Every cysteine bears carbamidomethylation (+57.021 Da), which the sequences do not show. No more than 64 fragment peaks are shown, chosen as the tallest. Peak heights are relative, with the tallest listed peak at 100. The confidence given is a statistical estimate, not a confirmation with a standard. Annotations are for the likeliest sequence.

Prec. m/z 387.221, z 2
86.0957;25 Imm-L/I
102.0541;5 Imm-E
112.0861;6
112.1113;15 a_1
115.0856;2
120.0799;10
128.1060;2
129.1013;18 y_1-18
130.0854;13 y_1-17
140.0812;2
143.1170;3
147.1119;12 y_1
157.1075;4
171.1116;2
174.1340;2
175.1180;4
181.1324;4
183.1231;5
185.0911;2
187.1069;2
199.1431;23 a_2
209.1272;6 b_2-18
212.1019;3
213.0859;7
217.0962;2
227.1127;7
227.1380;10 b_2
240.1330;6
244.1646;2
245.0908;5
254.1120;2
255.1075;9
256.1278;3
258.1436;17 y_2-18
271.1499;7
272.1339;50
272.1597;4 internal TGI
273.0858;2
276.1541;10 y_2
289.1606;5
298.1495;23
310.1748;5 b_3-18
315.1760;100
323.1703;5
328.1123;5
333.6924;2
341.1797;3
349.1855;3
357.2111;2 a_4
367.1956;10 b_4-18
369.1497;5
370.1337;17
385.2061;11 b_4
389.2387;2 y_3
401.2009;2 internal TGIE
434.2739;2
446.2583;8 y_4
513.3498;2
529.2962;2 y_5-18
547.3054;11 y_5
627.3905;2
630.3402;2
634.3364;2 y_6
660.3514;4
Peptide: [+26.0157]-LSTGIEK (90%)
Modified residues: an acetaldehyde adduct on the N-terminus
Monoisotopic mass: 772.4331 Da
Intensity explained: 39%
Backbone bonds with an ion: 6 of 6
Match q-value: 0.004
Source protein: Enolase (eno, A5FN12)
Organism: Flavobacterium johnsoniae
Observed mass: 772.427 Da
Stretches of unproven order: none

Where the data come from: Sampled organism(s): Flavobacterium johnsoniae UW101. Sample details: strain: UW101; material: soluble fraction; extract: SDS-PAGE gel bands, trypsin digest. The digesting enzyme was trypsin. The mass spectrometer was Orbitrap Fusion Lumos.